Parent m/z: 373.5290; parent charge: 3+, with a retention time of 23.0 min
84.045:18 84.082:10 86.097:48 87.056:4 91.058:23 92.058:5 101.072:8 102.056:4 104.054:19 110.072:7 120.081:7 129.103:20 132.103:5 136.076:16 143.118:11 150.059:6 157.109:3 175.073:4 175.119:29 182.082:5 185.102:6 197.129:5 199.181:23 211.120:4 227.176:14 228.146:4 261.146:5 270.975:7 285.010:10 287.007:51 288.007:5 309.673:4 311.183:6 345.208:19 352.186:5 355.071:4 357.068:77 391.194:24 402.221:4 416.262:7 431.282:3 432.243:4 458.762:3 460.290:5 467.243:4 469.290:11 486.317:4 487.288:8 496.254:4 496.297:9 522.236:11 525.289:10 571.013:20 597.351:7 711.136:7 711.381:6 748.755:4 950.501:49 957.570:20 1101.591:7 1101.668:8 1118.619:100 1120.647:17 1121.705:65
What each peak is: 175.119 y1 | 391.194 y3 | 522.236 y4 | 228.146 b2 | 469.290 b4 | 597.351 b5 | 157.109 y1-H2O | 211.120 b2-NH3 | 84.045 imm(E-H2O) | 86.097 imm(L/I) | 101.072 imm(Q) | 102.056 imm(E) | 104.054 imm(M)
Suggested sequence: ARLQQMSER - very high
Chemical formula: C44H79N17O15S | Bond coverage: 5 of 8 | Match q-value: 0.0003 | Measured neutral mass: 1117.565 Da | Residues the ladder does not order: A1-R2, L3-Q4, S7-E8

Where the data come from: The origin of the sample is Homo sapiens. Experimental condition: material: lung tumor tissue; clinical group: non-small cell lung carcinoma; extract: MHC class I immunoprecipitation (W6/32), eluted peptides. No protease digestion was performed before the peptides were measured. Data acquired on orbitrap.